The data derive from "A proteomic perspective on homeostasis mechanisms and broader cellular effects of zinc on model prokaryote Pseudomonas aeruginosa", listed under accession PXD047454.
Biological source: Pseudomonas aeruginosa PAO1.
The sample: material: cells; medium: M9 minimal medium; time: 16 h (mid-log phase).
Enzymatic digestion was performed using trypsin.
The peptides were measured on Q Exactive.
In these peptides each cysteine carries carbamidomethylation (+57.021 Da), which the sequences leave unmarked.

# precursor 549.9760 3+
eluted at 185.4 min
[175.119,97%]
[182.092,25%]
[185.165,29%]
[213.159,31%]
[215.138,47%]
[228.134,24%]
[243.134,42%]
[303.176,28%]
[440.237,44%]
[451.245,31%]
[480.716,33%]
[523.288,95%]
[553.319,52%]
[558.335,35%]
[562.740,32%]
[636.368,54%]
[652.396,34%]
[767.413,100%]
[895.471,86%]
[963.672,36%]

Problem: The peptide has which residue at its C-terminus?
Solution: R (arginine).

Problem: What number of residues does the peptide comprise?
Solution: Residue count: 14.

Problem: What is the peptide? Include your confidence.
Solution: QAVLEIVQDVLHQR
Estimated confidence: 99%

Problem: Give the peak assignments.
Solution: 175.119 [y1], 303.176 [y2], 440.237 [y3], 553.319 [y4], 652.396 [y5], 767.413 [y6], 895.471 [y7], 182.092 [b2-H2O], 523.288 [b5-H2O], 636.368 [b6-H2O], 185.165 [VL-CO internal], 213.159 [VL internal], 215.138 [LE-CO internal], 228.134 [VQ internal], 243.134 [LE internal]

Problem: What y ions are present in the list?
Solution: y1, y2, y3, y4, y5, y6 and y7.

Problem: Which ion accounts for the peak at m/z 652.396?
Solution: For m/z 652.396, the assignment is y5: the last 5 residues (VLHQR), charge 1+.